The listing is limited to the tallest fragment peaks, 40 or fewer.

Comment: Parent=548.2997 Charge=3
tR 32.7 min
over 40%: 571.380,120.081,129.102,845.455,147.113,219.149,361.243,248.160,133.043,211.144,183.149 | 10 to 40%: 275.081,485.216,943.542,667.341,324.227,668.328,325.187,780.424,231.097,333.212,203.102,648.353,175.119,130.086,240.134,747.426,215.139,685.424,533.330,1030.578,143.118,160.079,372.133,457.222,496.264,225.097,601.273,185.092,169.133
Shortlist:
- QKELEGIC[Carbamidomethyl]NPIITK, very likely, 90%
Formula: C71H123N19O23S | Monoisotopic mass: 1641.8760 Da | Intensity explained: 71% | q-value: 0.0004 | Neutral mass: 1641.877 Da
Fragment annotation:
m/z 147.113: y1
m/z 248.160: y2
m/z 361.243: y3
m/z 571.380: y5
m/z 685.424: y6
m/z 845.455: y7
m/z 129.102: y1-H2O
m/z 130.086: y1-NH3
m/z 240.134: b2-NH3
m/z 120.081: b2-H2O^2
m/z 185.092: b3-NH3^2
m/z 667.341: b6-H2O
m/z 668.328: b6-NH3
m/z 780.424: b7-H2O
m/z 183.149: int(PI-CO)
m/z 211.144: int(PI)
m/z 215.139: int(IT)
m/z 275.081: int(C[Carbamidomethyl]N)
m/z 324.227: int(PII)
m/z 325.187: int(NPI)
m/z 372.133: int(C[Carbamidomethyl]NP)
m/z 485.216: int(IC[Carbamidomethyl]NP)
m/z 133.043: immonium C(cam)

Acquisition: Digestion enzyme: trypsin. Acquisition instrument: Orbitrap Fusion.